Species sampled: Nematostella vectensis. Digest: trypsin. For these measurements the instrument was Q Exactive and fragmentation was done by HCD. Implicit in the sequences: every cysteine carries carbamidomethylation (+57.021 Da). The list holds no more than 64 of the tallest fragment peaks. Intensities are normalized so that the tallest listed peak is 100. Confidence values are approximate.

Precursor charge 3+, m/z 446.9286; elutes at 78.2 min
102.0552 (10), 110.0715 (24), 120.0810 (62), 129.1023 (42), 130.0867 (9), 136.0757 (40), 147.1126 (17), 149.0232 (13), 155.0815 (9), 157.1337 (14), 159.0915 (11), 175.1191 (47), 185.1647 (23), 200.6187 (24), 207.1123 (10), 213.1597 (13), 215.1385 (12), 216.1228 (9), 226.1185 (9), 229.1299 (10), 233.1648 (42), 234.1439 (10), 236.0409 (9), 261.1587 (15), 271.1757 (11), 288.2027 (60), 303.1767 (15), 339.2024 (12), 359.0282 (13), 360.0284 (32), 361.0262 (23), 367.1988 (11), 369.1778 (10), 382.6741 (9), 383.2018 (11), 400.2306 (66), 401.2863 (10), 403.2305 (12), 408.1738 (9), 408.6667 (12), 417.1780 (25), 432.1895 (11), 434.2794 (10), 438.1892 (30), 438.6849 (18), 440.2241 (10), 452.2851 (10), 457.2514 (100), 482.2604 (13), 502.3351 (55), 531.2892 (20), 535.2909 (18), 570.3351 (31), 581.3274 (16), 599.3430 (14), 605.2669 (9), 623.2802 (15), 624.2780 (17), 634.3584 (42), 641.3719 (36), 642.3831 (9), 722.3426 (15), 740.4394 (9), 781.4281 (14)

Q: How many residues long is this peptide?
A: It contains 14 residues.

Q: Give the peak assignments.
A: y5 457.25; y4 400.23; y1 175.12; y7 641.37; y6 570.34; y4++ 200.62; a2 185.16; b6-H2O 581.33; y3 303.18; b6 599.34; b2 213.16; b5-H2O 482.26; internal AIGP 339.20; y4-NH3 383.20; y5-NH3 440.22; Imm-E 102.06; y5++ 229.13; y8 740.44; internal PGA 226.12

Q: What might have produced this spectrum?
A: VLEGTVVAIGPGAR 0.99

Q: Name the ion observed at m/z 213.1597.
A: It is b2 at m/z 213.1597: the first 2 residues (VL), charge 1+.